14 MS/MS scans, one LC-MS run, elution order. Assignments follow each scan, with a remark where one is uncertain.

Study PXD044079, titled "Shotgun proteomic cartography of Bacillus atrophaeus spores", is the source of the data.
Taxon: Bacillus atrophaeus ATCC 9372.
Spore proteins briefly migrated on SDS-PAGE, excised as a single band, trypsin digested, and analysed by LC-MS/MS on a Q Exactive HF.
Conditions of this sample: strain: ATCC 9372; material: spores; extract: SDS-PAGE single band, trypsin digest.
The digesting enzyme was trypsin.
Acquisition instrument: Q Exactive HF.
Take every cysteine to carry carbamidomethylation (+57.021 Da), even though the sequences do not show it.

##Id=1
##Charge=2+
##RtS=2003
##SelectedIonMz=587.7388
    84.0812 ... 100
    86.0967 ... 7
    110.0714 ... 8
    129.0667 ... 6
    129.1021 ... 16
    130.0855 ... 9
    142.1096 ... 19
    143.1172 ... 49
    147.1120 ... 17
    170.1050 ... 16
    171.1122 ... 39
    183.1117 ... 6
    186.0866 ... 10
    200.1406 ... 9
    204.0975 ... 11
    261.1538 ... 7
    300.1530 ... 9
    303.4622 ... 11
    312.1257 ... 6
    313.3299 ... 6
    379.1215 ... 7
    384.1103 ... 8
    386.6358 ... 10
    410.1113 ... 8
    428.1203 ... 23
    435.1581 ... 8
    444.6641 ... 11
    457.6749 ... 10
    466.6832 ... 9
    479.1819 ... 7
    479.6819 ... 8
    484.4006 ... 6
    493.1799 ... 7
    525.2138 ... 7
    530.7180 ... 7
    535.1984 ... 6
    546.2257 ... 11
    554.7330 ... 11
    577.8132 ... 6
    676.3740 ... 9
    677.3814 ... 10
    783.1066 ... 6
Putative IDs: unidentified

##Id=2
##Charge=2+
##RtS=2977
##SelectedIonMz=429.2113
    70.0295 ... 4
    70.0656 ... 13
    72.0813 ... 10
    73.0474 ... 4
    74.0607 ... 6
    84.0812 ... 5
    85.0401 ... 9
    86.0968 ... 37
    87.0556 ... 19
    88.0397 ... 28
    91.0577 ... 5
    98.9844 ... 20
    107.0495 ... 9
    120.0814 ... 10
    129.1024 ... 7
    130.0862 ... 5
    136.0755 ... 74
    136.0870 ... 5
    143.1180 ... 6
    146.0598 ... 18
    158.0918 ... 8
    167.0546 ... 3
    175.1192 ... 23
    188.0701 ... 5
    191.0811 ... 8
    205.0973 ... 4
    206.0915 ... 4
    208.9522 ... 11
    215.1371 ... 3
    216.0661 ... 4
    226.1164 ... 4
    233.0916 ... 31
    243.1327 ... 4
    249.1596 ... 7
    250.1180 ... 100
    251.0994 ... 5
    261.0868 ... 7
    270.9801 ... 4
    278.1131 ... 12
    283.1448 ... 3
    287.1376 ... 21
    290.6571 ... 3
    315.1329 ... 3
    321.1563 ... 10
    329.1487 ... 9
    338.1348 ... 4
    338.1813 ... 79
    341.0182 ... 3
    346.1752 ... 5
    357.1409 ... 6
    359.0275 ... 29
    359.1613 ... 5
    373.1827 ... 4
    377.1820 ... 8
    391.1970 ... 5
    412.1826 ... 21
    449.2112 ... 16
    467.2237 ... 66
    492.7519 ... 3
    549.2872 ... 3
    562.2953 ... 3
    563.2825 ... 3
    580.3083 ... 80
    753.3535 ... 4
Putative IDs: unidentified

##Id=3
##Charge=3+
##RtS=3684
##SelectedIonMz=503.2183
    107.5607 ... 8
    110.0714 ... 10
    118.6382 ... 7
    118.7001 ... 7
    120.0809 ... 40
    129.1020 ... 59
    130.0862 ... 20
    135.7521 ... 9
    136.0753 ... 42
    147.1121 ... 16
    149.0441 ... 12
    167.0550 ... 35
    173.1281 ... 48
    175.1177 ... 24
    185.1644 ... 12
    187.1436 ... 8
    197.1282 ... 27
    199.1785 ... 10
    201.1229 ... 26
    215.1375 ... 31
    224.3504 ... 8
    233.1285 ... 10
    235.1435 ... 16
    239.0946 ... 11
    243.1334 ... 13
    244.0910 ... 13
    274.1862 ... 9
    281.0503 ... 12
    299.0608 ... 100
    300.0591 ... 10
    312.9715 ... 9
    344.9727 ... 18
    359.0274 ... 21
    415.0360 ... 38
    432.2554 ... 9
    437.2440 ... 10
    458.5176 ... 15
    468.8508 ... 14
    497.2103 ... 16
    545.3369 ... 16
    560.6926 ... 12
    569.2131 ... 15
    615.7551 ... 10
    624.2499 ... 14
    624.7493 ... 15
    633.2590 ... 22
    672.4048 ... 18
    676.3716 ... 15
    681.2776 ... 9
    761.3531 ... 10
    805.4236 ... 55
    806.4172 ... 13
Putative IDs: unknown

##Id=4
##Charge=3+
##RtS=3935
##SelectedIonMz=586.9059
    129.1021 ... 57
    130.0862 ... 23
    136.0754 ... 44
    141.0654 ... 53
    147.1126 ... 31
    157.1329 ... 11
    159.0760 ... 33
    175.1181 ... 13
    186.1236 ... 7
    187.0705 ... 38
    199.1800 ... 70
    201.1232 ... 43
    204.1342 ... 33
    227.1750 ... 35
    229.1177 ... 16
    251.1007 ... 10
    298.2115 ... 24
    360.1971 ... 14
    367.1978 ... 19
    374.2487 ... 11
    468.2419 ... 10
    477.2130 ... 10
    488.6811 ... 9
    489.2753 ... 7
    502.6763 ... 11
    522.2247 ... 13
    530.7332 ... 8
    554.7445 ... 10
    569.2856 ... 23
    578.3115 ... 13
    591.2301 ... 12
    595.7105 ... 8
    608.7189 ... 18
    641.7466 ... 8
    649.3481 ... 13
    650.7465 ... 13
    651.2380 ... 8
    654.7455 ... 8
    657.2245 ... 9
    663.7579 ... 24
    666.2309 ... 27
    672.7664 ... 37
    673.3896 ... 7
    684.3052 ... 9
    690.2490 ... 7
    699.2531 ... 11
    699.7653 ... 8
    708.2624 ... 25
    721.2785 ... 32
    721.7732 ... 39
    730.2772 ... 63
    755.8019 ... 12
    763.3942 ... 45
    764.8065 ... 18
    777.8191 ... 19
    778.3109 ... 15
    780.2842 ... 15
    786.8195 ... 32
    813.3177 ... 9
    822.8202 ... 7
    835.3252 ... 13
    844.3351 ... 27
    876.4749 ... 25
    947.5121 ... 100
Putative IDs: no confident match
A peptide near this m/z would explain some peaks: IIAINAGSSSLK (2+, m/z 587.35): 147.1126: y1; 227.1750: b2; 298.2115: b3; 578.3115: y6; 649.3481: y7; 763.3942: y8; 876.4749: y9; 947.5121: y10

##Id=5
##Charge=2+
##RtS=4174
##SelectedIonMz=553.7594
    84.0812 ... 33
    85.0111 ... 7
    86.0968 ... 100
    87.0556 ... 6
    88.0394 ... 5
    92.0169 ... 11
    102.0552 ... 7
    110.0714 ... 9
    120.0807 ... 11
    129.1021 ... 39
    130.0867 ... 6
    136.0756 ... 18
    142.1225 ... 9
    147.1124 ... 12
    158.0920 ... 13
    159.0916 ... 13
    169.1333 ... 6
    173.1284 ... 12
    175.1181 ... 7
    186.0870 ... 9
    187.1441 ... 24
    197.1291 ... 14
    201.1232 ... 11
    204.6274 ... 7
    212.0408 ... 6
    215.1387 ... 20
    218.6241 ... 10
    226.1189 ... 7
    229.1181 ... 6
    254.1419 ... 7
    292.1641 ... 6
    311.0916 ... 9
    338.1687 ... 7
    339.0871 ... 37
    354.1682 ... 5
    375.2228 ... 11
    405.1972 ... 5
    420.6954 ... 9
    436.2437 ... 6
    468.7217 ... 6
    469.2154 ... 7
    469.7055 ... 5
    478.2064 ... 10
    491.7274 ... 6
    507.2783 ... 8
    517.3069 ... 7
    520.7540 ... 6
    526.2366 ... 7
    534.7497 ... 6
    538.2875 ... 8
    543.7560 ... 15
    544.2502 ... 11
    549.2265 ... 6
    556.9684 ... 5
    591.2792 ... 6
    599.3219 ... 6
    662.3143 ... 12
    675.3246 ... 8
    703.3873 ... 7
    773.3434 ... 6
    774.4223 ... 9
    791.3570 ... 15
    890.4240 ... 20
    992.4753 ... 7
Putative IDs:
* TDAVHSSFDK (prob. 0.60)
Peak assignments: 129.1021: y1-H2O; 84.0812: imm(K-NH3); 890.4240: y8; 147.1124: y1; 120.0807: imm(F); 110.0714: imm(H); 130.0867: y1-NH3; 88.0394: imm(D)
Another precursor seems to contribute: LTVEAWEEK (2+, m/z 552.78): 215.1387: b2; 405.1972: y3; 591.2792: y4; 662.3143: y5; 791.3570: y6

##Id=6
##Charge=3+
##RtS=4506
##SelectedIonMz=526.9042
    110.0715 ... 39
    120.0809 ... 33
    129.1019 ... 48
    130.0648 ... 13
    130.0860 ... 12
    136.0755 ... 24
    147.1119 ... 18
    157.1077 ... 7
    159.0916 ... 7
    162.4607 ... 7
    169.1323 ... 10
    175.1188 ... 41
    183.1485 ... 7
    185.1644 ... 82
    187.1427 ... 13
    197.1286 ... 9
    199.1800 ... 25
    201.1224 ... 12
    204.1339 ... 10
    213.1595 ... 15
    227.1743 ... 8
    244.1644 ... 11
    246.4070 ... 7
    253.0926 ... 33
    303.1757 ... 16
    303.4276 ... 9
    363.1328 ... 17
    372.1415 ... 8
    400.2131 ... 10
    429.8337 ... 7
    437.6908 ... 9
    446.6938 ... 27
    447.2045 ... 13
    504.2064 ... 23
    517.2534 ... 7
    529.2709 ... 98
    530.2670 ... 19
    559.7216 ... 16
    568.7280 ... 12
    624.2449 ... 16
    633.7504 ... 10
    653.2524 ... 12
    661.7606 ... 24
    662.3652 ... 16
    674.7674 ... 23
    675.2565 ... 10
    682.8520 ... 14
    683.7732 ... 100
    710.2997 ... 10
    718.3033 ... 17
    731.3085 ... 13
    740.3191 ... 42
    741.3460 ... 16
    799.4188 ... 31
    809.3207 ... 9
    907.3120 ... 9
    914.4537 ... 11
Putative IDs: unassigned

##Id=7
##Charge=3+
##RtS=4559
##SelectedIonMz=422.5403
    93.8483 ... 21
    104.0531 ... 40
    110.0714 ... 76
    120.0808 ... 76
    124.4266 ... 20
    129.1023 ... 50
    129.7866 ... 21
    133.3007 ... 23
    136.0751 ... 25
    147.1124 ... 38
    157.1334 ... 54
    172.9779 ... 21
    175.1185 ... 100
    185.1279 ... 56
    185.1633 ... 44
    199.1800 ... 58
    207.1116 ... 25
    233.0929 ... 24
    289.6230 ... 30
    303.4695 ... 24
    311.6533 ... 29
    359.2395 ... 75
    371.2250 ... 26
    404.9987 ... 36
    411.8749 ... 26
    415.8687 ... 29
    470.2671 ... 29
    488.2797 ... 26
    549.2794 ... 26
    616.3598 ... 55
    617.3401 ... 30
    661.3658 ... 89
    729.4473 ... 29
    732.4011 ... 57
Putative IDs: unknown

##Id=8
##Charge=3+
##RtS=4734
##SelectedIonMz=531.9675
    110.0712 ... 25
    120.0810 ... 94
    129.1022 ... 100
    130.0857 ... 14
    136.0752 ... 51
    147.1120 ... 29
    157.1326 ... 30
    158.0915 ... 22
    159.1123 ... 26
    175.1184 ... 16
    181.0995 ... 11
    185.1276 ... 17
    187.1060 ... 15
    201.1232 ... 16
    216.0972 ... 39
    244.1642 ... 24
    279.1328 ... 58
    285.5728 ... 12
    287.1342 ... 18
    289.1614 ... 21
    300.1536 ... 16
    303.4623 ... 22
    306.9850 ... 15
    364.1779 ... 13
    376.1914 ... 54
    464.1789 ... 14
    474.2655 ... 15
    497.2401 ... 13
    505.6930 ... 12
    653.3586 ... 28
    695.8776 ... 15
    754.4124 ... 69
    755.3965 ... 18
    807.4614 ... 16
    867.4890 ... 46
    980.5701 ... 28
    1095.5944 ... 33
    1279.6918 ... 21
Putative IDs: not identified

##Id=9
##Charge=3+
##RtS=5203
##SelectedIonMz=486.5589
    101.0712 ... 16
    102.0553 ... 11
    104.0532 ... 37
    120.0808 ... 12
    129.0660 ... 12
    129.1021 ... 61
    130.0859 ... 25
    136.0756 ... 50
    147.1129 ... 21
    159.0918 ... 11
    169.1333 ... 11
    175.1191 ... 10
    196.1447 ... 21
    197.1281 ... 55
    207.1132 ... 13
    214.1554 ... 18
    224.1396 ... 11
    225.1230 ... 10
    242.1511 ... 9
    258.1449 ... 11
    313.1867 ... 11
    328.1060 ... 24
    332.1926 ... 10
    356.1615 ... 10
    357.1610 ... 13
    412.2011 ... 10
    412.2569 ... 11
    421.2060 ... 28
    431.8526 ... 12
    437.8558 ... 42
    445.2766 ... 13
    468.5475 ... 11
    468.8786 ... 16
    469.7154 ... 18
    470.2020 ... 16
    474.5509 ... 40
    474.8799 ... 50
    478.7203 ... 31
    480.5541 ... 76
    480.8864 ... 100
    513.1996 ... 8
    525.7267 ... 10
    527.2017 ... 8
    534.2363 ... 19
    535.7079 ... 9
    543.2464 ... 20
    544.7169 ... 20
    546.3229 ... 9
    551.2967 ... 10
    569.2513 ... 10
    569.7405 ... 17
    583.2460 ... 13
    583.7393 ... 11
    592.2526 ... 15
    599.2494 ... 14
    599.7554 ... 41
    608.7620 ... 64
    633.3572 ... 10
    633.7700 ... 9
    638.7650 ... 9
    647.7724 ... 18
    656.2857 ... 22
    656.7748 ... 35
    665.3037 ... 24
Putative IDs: unknown

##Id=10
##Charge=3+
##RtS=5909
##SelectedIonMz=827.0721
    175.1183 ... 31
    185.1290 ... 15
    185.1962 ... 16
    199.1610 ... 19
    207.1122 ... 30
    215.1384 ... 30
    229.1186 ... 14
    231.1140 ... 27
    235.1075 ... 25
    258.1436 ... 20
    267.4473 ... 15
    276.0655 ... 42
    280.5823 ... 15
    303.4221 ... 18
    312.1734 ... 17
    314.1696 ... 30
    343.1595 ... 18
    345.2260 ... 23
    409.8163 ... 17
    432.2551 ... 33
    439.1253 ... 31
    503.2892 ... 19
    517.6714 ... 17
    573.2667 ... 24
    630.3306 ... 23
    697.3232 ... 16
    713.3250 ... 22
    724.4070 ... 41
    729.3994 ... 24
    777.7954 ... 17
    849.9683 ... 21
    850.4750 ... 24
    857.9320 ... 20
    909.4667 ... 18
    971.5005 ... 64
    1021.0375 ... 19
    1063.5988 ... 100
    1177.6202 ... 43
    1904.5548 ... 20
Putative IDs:
* CDYVGADYREGALSAVNHLIQK (prob. 0.60)
Peak assignments: 971.5005: y18++; 276.0655: b2; 439.1253: b3; 850.4750: y15++ M+1; 849.9683: y15++; 258.1436: y2-NH3; 1021.0375: y19++

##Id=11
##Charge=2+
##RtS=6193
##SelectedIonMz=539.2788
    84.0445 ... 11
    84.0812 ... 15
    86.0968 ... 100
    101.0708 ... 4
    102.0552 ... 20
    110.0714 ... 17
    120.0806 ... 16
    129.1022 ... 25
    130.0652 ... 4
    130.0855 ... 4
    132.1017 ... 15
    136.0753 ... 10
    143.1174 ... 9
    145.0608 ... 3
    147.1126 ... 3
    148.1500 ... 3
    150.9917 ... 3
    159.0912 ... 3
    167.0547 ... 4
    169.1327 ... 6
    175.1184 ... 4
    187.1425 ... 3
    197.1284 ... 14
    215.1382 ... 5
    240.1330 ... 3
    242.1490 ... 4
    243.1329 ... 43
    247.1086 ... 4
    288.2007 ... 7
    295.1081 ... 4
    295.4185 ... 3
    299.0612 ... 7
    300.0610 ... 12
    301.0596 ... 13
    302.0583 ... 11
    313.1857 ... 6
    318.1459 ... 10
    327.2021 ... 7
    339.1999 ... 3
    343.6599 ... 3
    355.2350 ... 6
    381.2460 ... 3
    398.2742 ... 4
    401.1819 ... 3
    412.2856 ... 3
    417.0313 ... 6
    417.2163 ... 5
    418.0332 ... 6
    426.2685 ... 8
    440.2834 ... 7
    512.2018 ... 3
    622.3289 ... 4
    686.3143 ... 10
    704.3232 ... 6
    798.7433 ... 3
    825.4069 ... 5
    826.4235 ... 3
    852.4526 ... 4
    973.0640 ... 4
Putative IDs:
* VM(ox)AVGETIEL (prob. 0.75)
Peak assignments: 86.0968: imm(L/I); 243.1329: y2-H2O; 102.0552: imm(E); 132.1017: y1; 84.0445: imm(E-H2O); 686.3143: b7-H2O; 318.1459: b3; 704.3232: b7; 417.2163: b4; 247.1086: b2

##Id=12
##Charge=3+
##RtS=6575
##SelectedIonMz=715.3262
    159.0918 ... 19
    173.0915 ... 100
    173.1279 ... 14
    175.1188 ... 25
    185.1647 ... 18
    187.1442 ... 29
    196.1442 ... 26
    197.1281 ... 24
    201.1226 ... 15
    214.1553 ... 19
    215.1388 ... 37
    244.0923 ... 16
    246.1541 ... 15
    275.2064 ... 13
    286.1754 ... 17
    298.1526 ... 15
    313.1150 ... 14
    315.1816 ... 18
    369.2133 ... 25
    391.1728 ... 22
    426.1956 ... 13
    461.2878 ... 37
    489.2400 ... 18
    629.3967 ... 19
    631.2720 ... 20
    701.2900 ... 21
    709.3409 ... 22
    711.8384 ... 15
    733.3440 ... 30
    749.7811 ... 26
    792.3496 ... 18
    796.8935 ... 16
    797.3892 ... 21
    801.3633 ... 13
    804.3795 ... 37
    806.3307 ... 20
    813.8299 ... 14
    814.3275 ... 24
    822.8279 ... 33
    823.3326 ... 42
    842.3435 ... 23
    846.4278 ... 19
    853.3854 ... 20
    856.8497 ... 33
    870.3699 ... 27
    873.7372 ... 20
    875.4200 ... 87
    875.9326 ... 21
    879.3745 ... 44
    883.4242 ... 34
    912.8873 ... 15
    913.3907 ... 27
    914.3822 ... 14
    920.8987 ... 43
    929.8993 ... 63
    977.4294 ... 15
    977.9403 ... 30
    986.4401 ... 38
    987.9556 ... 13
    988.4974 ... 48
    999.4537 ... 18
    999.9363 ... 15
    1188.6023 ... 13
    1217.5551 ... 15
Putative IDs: unknown

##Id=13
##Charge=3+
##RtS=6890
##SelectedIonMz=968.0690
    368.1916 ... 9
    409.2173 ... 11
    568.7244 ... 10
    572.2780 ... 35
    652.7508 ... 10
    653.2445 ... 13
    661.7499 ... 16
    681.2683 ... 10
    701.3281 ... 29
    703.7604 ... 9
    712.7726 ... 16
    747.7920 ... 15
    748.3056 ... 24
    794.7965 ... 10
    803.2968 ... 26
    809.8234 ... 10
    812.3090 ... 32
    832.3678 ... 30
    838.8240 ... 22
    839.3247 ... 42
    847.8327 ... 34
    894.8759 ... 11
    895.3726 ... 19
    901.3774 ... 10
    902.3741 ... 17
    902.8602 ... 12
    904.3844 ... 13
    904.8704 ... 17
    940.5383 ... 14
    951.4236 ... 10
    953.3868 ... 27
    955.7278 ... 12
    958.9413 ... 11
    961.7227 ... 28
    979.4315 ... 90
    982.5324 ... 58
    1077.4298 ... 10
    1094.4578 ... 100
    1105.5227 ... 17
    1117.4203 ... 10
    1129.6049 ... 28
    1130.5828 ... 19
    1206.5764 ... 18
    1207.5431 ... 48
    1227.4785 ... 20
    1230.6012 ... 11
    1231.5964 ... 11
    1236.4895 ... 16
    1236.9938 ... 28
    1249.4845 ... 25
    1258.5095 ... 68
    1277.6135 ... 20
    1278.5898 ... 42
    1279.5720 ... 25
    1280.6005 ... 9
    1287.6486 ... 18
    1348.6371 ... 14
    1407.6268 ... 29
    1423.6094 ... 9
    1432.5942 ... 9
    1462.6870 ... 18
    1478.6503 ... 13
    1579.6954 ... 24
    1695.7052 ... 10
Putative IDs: not identified

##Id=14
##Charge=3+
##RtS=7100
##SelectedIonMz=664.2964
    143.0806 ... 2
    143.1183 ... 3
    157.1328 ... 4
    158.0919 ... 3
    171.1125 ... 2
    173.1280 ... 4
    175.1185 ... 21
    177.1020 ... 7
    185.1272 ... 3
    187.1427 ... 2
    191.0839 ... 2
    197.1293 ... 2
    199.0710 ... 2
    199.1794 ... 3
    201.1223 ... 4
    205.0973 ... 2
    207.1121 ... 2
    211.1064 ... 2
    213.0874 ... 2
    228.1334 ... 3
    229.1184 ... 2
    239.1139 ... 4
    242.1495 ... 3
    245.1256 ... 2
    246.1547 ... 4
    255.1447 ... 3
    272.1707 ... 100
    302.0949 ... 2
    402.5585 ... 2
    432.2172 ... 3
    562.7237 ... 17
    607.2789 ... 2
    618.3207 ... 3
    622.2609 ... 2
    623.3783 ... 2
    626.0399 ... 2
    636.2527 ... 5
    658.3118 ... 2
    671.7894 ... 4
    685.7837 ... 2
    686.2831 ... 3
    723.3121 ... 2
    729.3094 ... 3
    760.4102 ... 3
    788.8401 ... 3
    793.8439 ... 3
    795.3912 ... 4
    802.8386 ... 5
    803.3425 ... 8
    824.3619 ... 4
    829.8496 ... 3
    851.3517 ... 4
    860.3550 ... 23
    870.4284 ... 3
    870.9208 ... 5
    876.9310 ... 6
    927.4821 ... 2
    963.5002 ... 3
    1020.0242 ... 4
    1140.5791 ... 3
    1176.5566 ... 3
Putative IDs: none found